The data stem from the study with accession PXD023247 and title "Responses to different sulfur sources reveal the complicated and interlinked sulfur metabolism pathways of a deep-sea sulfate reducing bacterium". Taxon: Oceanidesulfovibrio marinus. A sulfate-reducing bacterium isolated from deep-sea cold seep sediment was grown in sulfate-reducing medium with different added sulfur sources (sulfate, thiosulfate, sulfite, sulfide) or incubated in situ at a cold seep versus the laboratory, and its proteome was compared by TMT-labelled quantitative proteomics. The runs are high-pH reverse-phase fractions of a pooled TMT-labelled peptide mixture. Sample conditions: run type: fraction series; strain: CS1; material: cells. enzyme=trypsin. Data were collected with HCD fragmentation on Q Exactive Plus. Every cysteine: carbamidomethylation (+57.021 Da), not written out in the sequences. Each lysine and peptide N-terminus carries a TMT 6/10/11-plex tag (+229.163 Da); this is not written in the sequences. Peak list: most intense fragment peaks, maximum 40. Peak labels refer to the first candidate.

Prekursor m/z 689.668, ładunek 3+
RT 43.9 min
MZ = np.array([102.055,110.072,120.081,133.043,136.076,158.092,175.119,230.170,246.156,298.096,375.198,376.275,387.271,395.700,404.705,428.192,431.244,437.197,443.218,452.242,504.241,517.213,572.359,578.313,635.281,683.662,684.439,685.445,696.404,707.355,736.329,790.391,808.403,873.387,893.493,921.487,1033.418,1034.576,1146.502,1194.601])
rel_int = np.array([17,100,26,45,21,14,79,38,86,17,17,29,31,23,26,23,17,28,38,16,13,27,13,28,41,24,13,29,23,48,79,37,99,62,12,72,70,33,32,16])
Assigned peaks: 175.119 y(1) +R, 246.156 y(2) +A, 375.198 y(3) +E, 504.241 y(4) +E, 635.281 y(5) +M, 736.329 y(6) +T, 873.387 y(7) +H, 437.197 y(7)++, 1033.418 y(8) +C, 517.213 y(8)++, 1146.502 y(9) +I, 431.244 b(2) +SN, 578.313 b(3) +F, 707.355 b(4) +E, 808.403 b(5) +T, 921.487 b(6) +I, 1034.576 b(7) +I, 1194.601 b(8) +C, 158.092 y(1)-NH3, 428.192 y(7)-H2O++, 790.391 b(5)-H2O, 893.493 a(6), 683.662 precursor-H2O+++, 298.096 internal-CH, 102.055 immonium E, 110.072 immonium H, 120.081 immonium F, 133.043 immonium C(cam), 230.170 tag ion
Top hit: SNFETIICHTMEEAR
Certainty: very high, 99%
Other contenders: none close
Mods: only the fixed ones
Formula: C84[13C]4H140N23[15N]O29S2
Monoisotopic mass: 2065.9764 Da
Intensity explained: 82%
Backbone bonds with an ion: 13 of 14
Source protein: Response regulator (DQK91_04805, A0A6P1ZK73)
Location: 29-43
Protein's organism: Oceanidesulfovibrio marinus
Peptide ends: one end was not made by the enzyme
Order not fixed by the main ion series: S1-N2